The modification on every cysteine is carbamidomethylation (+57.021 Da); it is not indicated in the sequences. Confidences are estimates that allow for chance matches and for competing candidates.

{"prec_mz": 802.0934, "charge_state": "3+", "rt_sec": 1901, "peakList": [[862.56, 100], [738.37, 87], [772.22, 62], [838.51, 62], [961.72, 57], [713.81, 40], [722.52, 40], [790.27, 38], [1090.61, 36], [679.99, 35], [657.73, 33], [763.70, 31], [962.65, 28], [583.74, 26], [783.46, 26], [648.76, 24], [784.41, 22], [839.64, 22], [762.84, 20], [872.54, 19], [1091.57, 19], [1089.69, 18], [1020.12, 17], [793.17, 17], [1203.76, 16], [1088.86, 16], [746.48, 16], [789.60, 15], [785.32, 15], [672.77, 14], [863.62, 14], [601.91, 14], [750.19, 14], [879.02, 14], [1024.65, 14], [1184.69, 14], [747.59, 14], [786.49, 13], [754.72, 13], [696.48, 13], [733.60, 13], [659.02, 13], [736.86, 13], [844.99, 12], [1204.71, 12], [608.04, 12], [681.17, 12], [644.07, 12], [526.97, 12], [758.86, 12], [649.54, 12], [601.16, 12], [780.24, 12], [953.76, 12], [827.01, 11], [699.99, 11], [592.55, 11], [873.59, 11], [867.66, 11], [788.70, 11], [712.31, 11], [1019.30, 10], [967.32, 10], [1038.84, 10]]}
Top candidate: QVANM(+15.99)TKPTTIIEVN(+0.98)GDTITIK
Match confidence: probable
Close rivals: n/a
Molecular formula: C103H178N26O37S; Calculated mass: 2403.2567 Da; Precursor error: +0.7 ppm; Intensity explained: 33%; Species: Equus caballus; Neutral mass: 2403.258 Da
Assigned peaks: 862.56 y8+, 772.22 b14++, 961.72 y9+, 722.52 b13++, 1090.61 y10+, 657.73 b12++, 962.65 y9+ isotope, 872.54 y16++, 1091.57 y10+ isotope, 1203.76 y11+, 789.60 b7+, 863.62 y8+ isotope, 1204.71 y11+ isotope

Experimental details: Sample origin: Equus caballus. Cleaved with trypsin. Data were collected on Orbitrap Fusion. The fragment scans are low resolution (about ±0.5 m/z).